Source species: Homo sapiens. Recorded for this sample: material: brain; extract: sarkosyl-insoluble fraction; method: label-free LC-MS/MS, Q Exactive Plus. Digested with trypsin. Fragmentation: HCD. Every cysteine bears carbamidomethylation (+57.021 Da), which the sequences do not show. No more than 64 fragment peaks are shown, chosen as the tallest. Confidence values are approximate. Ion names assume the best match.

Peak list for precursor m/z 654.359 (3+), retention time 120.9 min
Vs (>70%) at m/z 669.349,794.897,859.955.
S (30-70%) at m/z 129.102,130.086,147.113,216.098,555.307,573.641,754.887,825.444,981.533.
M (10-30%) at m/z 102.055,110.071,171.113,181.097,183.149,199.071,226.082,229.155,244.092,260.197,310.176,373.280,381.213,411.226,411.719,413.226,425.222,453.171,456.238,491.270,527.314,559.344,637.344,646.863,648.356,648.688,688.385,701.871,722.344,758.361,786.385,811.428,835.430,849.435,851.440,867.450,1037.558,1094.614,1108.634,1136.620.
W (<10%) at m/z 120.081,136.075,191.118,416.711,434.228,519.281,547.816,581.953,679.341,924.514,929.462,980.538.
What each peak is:
102.055 → immonium E
110.071 → immonium H
129.102 → y1-18
130.086 → y1-17
147.113 → y1
171.113 → int. LG
260.197 → y2
373.280 → y3
413.226 → y7^2
425.222 → b8-18^2
434.228 → b8^2
453.171 → int. HEAD
456.238 → b4
491.270 → y9^2
519.281 → b10^2
527.314 → a5
547.816 → y10^2
555.307 → b5
559.344 → y5
637.344 → b12^2
646.863 → y12^2
648.356 → p-18^3
648.688 → p-17^3
669.349 → b6
688.385 → y6
701.871 → b13^2
786.385 → b15-17^2
794.897 → b15^2
825.444 → y7
849.435 → b8-18
851.440 → b16^2
867.450 → b8
924.514 → y8
980.538 → b9
981.533 → y9
1037.558 → b10
1094.614 → y10
1108.634 → a11
1136.620 → b11
Putative peptide: RAPMVNPTLGVHEADLLK
Estimated confidence: 0.99
Close rivals: -
Monoisotopic mass: 1960.0564 Da
Bonds covered: 12 of 17
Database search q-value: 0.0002
Cleavage: one end was not made by the enzyme
Residues the ladder does not order: R1-M4, P7-T8, A14-D15